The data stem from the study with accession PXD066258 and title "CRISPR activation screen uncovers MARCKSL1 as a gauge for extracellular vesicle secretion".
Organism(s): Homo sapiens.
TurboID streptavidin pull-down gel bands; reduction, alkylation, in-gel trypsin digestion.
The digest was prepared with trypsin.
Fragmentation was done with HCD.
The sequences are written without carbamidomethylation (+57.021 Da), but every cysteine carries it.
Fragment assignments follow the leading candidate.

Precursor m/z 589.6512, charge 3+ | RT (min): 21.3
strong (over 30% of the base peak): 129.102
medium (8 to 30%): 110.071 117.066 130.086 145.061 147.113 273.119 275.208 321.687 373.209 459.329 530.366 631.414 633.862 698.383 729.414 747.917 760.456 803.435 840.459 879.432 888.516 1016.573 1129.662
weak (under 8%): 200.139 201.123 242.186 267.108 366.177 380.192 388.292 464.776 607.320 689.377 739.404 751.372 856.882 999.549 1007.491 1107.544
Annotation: 147.11 (y1 +K), 275.21 (y2 +K), 388.29 (y3 +L), 459.33 (y4 +A), 530.37 (y5 +A), 631.41 (y6 +T), 760.46 (y7 +E), 888.52 (y8 +Q), 1016.57 (y9 +Q), 1129.66 (y10 +L), 633.86 (y11²⁺ +H), 698.38 (y12²⁺ +E), 747.92 (y13²⁺ +V), 840.46 (y15²⁺ +GQ), 145.06 (b2 +SG), 273.12 (b3 +Q), 751.37 (b7), 879.43 (b8 +Q), 1007.49 (b9 +Q), 129.10 (y1-H2O), 130.09 (y1-NH3), 999.55 (y9-NH3), 689.38 (y12-H2O²⁺), 739.40 (y13-NH3²⁺), 803.44 (y14-NH3²⁺), 117.07 (a2), 242.19 (LK internal), 267.11 (EH internal), 366.18 (VEH internal), 380.19 (EHL internal), 110.07 (imm H)
Shortlist:
1. SGQVEHLQQETAALKK (near certain)
Theoretical neutral mass: 1765.9323 Da
Precursor mass error: -0.3 ppm
Share of listed intensity explained: 89%
Source protein: Golgin subfamily A member 3 (GOLGA3, Q08378)
Residues: 821-836
Observed mass: 1765.932 Da
Order not fixed by the main ion series: none